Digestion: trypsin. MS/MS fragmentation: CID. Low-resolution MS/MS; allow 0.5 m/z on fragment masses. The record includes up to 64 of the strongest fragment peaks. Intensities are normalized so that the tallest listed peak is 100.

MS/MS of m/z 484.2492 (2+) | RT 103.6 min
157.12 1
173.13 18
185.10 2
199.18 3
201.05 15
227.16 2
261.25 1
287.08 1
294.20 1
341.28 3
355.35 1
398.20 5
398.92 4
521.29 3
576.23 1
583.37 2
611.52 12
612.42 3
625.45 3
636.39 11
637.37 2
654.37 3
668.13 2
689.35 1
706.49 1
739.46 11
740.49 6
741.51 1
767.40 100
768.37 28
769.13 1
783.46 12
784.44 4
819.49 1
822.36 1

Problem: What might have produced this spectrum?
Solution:
- TVMDFLNK 99%

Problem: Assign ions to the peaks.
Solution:
173.13 → a2
201.05 → b2
521.29 → y4
636.39 → y5
637.37 → y5 M+1
767.40 → y6
768.37 → y6 M+1

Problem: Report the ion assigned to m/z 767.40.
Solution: The ion observed at m/z 767.40 is y6. It represents the last 6 residues (MDFLNK), charge 1+.

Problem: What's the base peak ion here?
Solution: That's y6 at m/z 767.40, in other words the last 6 residues (MDFLNK), charge 1+.

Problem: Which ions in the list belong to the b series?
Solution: b2.